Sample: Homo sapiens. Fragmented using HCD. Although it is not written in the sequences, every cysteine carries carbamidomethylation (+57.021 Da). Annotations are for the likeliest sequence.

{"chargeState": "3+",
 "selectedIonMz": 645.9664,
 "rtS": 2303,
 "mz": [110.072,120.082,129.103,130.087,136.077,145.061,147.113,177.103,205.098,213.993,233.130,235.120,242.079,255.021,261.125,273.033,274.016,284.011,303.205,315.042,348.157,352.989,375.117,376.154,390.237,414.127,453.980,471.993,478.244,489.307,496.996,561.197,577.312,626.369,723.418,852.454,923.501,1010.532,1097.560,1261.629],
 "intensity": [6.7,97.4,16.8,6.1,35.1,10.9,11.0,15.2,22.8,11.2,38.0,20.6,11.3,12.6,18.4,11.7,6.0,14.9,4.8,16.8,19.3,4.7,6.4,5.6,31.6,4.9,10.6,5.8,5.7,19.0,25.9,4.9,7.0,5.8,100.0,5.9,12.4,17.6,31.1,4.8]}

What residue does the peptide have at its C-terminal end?
Lysine, i.e. K.

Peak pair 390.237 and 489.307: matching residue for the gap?
gap=99.070; residue=valine (V); residue mass=99.068

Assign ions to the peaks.
y1: 147.113
y3: 303.205
y4: 390.237
y5: 489.307
y6: 626.369
y7: 723.418
y8: 852.454
y9: 923.501
y10: 1010.532
y11: 1097.560
b2: 205.098
y1-H2O: 129.103
y1-NH3: 130.087
b6-H2O: 561.197
a2: 177.103
int GS: 145.061
int PY-CO: 233.130
int PH: 235.120
int PY: 261.125
int PYS: 348.157
int SGDD: 375.117
int DPY: 376.154
int PHVSG: 478.244
int PHVSGV: 577.312
imm(H): 110.072
imm(F): 120.082
imm(Y): 136.077

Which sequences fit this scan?
FGSGDDPYSSAEPHVSGVK
ID confidence: high, 99%
Lower-ranked matches: none found

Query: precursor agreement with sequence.
Theoretical m/z = 645.9622, thus error = +6.6 ppm.